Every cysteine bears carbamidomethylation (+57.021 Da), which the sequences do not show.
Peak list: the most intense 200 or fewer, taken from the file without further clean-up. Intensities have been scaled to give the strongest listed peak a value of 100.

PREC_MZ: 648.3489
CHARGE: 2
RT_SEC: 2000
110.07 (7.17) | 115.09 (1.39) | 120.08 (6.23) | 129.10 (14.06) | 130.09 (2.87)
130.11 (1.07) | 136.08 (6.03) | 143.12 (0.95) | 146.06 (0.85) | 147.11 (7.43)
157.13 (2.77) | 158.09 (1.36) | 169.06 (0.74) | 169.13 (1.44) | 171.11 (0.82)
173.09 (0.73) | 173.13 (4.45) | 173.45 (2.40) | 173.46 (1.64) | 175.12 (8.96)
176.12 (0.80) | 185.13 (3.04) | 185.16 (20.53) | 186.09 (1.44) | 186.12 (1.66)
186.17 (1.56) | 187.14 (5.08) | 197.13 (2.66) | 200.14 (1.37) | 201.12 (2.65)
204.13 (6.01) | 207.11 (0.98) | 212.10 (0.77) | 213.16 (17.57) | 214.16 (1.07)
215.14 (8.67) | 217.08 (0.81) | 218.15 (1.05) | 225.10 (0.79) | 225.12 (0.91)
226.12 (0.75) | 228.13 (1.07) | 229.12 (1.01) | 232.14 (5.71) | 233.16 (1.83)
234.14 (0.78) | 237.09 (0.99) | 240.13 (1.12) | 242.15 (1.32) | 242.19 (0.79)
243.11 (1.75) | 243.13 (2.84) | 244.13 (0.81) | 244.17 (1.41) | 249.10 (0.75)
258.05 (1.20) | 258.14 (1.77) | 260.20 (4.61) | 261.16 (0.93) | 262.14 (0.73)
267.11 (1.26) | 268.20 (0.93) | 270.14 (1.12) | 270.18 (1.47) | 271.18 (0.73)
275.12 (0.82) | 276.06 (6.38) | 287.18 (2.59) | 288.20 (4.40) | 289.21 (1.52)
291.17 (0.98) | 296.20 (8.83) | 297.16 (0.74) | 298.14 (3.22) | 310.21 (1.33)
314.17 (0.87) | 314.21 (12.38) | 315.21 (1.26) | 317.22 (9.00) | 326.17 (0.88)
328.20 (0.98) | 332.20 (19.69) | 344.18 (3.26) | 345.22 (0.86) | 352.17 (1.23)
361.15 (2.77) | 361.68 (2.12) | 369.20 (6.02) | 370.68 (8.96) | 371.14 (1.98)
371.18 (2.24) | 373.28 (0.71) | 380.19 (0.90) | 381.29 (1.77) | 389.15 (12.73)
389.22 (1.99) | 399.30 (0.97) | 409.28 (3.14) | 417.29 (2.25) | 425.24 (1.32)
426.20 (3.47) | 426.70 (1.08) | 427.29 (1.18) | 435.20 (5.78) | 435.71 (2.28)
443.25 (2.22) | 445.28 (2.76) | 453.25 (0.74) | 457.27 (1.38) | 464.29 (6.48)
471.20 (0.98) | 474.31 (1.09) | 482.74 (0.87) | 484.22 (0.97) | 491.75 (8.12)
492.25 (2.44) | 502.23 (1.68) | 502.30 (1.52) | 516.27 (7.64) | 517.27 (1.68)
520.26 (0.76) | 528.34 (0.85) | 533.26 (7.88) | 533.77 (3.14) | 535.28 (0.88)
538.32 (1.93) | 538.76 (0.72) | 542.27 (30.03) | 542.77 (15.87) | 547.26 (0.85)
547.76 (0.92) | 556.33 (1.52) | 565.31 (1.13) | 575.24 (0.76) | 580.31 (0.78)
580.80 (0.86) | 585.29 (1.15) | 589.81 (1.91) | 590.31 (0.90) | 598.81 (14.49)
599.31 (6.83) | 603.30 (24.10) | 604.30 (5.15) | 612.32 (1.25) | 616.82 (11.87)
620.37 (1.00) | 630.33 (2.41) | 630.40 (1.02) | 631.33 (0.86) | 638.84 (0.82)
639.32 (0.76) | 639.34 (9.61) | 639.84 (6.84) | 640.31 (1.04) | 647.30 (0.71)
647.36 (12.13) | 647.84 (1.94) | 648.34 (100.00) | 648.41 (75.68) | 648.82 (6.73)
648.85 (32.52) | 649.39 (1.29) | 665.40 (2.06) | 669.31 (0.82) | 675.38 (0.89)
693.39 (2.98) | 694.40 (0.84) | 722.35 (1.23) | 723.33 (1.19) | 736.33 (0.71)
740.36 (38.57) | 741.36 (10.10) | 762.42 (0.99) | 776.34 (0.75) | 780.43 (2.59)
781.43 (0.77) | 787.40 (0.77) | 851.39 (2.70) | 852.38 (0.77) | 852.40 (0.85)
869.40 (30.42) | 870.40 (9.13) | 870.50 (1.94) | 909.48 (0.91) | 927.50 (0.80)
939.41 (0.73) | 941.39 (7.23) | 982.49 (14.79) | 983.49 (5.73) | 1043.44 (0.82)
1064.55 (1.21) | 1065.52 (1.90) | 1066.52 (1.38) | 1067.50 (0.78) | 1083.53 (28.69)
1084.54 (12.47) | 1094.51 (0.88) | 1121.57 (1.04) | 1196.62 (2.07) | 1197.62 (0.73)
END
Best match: VLTLEHSFHGR - 99%
Formula: C58H90N18O16
Share of listed intensity explained: 51%
Bonds covered: 10 of 10
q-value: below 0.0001
Source protein: Acetylornithine aminotransferase (argD, A0AA86AKJ2)
Residues: 129-139
Interpreted peaks:
110.07 → imm(H)
120.08 → imm(F)
158.09 → y1-NH3
175.12 → y1
176.12 → y1 iso1
185.16 → a2
186.17 → a2 iso1
187.14 → int LT-CO
197.13 → int LT-H2O
213.16 → b2
214.16 → b2 iso1
215.14 → int LT
225.10 → int HS
225.12 → int LE-H2O
232.14 → y2
243.13 → int LE
249.10 → int EH-H2O
267.11 → int EH
296.20 → b3-H2O
314.21 → b3
315.21 → b3 iso1
326.17 → int TLE-H2O
344.18 → int TLE
352.17 → y3-NH3
361.68 → y6-H2O++
369.20 → y3
370.68 → y6++
371.18 → y6++ iso1
380.19 → int LEH
399.30 → a4
409.28 → b4-H2O
426.20 → y7-H2O++
426.70 → y7-H2O++ iso1
427.29 → b4
435.20 → y7++
435.71 → y7++ iso1
457.27 → int LTLE
482.74 → y8-H2O++
491.75 → y8++
492.25 → y8++ iso1
516.27 → y4
517.27 → y4 iso1
528.34 → a5
533.26 → y9-H2O++
533.77 → y9-H2O++ iso1
538.32 → b5-H2O
542.27 → y9++
542.77 → y9++ iso1
556.33 → b5
585.29 → y5-H2O
589.81 → y10-H2O++
590.31 → y10-H2O++ iso1
598.81 → y10++
599.31 → y10++ iso1
603.30 → y5
604.30 → y5 iso1
639.34 → p-H2O++
639.84 → p-H2O++ iso1
665.40 → a6
675.38 → b6-H2O
693.39 → b6
694.40 → b6 iso1
722.35 → y6-H2O
723.33 → y6-NH3
740.36 → y6
741.36 → y6 iso1
762.42 → b7-H2O
780.43 → b7
781.43 → b7 iso1
851.39 → y7-H2O
852.38 → y7-NH3
852.40 → y7-H2O iso1
869.40 → y7
870.40 → y7 iso1
909.48 → b8-H2O
927.50 → b8
982.49 → y8
983.49 → y8 iso1
1064.55 → b9
1065.52 → y9-H2O
1066.52 → y9-H2O iso1
1083.53 → y9
1084.54 → y9 iso1
1121.57 → b10
1196.62 → y10
1197.62 → y10 iso1

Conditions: The study's record names Sulfurospirillum multivorans and Sulfurospirillum cavolei NBRC 109482. Sample conditions: material: cells; extract: crude extract, short SDS gel cleanup. Proteolysis: trypsin. Instrument and fragmentation method: Orbitrap Fusion, HCD.